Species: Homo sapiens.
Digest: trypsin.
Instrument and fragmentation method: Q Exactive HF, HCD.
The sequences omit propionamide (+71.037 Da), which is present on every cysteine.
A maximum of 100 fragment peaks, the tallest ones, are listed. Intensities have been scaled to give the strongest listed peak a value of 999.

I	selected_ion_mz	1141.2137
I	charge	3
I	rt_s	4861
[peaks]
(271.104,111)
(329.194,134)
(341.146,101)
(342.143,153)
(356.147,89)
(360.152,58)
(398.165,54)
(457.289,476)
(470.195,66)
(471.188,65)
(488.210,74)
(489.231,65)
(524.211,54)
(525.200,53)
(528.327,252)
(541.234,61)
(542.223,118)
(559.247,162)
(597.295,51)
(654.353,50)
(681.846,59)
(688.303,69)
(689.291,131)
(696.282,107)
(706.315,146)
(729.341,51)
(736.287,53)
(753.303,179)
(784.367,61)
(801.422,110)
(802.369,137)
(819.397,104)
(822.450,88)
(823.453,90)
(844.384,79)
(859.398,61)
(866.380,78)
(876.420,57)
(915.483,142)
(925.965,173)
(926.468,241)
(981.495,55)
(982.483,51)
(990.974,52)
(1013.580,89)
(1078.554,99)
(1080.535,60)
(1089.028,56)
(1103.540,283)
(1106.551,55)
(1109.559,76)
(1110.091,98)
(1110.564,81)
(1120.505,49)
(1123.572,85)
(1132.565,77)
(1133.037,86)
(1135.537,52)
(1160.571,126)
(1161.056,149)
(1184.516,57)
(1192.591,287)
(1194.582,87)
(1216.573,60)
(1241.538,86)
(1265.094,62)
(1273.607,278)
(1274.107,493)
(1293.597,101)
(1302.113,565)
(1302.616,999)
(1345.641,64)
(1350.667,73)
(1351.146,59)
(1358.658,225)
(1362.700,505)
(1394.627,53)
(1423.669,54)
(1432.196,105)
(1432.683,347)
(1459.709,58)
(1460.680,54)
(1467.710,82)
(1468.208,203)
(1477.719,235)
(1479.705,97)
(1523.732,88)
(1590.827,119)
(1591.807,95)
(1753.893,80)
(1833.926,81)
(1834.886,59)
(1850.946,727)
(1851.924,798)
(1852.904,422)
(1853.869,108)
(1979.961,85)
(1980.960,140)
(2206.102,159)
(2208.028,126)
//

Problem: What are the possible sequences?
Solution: NSSAQAFLGPENPEEPYLDGINYNCVAPGKR (99%)

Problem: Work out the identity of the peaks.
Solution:
457.289 y4
528.327 y5 +A
915.483 y8 +NCV
1078.554 y9 +Y
1192.591 y10 +N
1362.700 y12 +GI
681.846 y12²⁺
1477.719 y13 +D
1590.827 y14 +L
1753.893 y15 +Y
1850.946 y16 +P
925.965 y16²⁺
1979.961 y17 +E
1103.540 y19²⁺ +PE
1160.571 y20²⁺ +N
1273.607 y22²⁺ +PE
1302.113 y23²⁺ +G
1358.658 y24²⁺ +L
1432.196 y25²⁺ +F
1467.710 y26²⁺ +A
360.152 b4
488.210 b5 +Q
559.247 b6 +A
706.315 b7 +F
819.397 b8 +L
876.420 b9 +G
1216.573 b12 +PEN
1459.709 y13-H2O
1460.680 y13-NH3
1833.926 y16-NH3
981.495 y17-H2O²⁺
1265.094 y22-NH3²⁺
1293.597 y23-NH3²⁺
1423.669 y25-NH3²⁺
271.104 b3-H2O
342.143 b4-H2O
470.195 b5-H2O
471.188 b5-NH3
541.234 b6-H2O
542.223 b6-NH3
688.303 b7-H2O
689.291 b7-NH3
802.369 b8-NH3
859.398 b9-NH3
1135.537 prec-NH3³⁺
341.146 internal PEN
356.147 internal PEE
398.165 internal GPEN
696.282 internal PENPEE
926.468 y16²⁺ iso1
1274.107 y22²⁺ iso1
1302.616 y23²⁺ iso1
1468.208 y26²⁺ iso1
1980.960 y17 iso1

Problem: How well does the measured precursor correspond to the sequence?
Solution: The theoretical m/z is 1141.2088, which gives an error of +4.3 ppm.

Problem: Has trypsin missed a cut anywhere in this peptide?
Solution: The missed-cleavage count is 1, with no cut after K30.

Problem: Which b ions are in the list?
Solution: b4, b5, b6, b7, b8, b9 and b12.